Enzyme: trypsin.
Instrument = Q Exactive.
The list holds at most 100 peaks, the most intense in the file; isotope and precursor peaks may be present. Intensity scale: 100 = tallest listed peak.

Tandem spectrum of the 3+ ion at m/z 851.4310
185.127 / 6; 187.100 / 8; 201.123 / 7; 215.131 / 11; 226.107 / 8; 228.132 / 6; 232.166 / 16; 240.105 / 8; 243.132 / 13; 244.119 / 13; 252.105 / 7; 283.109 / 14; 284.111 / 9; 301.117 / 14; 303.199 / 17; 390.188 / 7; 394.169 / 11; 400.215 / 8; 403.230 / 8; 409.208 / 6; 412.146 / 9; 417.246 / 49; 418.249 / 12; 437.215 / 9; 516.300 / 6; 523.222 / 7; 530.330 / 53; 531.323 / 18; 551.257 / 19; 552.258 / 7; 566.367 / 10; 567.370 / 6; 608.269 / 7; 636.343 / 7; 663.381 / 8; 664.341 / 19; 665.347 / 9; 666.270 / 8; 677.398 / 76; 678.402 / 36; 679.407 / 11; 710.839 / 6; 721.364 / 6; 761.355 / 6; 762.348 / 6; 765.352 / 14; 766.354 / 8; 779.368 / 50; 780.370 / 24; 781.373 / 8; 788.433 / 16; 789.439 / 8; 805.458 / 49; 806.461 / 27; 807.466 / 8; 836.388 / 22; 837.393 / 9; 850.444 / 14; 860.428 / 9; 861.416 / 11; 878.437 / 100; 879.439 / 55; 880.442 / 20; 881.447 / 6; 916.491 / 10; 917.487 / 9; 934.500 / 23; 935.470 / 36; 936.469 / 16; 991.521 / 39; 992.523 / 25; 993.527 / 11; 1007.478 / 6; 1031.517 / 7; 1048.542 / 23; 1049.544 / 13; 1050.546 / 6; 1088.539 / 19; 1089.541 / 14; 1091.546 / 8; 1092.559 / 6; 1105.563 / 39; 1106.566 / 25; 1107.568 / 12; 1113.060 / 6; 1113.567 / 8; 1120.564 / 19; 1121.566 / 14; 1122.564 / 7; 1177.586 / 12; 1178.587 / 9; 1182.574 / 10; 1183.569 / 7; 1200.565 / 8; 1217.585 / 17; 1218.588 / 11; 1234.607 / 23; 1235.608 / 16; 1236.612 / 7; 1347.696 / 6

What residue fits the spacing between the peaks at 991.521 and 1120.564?
The step is 129.043; glutamate (E) has residue mass 129.043 and matches it.

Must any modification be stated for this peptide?
Yes, the peptide is modified: deamidation on N7.

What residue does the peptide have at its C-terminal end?
The residue is lysine (K).

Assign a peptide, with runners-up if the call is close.
LGEHNIN[Deamidated]VLEGNEQFIDAANIIK - confident, 99%

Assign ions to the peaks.
437.22 b4; 551.26 b5; 664.34 b6; 779.37 b7; 390.19 b7²⁺; 878.44 b8; 991.52 b9; 1120.56 b10; 1177.59 b11; 710.84 b13²⁺; 761.36 b7-H2O; 762.35 b7-NH3; 860.43 b8-H2O; 861.42 b8-NH3; 636.34 a6; 850.44 a8; 301.12 int EGN; 552.26 b5+i; 665.35 b6+i; 780.37 b7+i; 781.37 b7+2i; 879.44 b8+i; 880.44 b8+2i; 881.45 b8+3i; 992.52 b9+i; 993.53 b9+2i; 1121.57 b10+i; 1122.56 b10+2i; 1178.59 b11+i

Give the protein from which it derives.
trypsin (Try10, Q792Z1), residues 73 to 95.

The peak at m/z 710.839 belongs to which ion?
m/z 710.839 is assigned as b13²⁺, that is, the first 13 residues (LGEHNINVLEGNE), charge 2+.

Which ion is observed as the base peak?
Identity of m/z 878.437: b8 - the first 8 residues (LGEHNINV), charge 1+.

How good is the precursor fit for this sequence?
From the calculated m/z, 851.4379, an error of -8.1 ppm follows.